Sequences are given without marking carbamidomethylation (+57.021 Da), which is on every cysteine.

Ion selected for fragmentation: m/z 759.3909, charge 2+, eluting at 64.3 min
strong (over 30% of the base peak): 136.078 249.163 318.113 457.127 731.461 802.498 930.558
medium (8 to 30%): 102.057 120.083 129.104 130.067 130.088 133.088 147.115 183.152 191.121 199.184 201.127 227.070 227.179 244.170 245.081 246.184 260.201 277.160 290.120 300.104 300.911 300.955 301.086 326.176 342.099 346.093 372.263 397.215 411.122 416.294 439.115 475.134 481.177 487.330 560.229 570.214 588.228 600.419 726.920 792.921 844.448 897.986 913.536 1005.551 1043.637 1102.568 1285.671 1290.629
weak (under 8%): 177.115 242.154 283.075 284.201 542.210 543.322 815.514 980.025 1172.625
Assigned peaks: 147.115 is y1; 246.184 is y2; 416.294 is y4; 487.330 is y5; 600.419 is y6; 731.461 is y7; 802.498 is y8; 930.558 is y9; 1043.637 is y10; 245.081 is b2; 475.134 is b4; 588.228 is b5; 129.104 is y1-18; 130.088 is y1-17; 913.536 is y9-17; 227.070 is b2-18; 342.099 is b3-18; 457.127 is b4-18; 570.214 is b5-18; 102.057 is a1; 560.229 is a5; 242.154 is IAG internal; 346.093 is DDD internal
What it could be:
1) EDDDLQAMIAGLVK | secure, 99%
Chemical formula: C64H108N16O24S
Mass error: +15.1 ppm
Cleavages seen: 10 of 13
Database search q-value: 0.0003

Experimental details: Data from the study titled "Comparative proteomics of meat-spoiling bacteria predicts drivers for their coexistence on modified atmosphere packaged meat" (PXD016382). Conditions of this sample: material: bacterial cells; medium: meat simulation medium; time: exponential growth phase. The proteins had been digested by trypsin. Mass spectrometer Q Exactive HF-X, fragmentation HCD.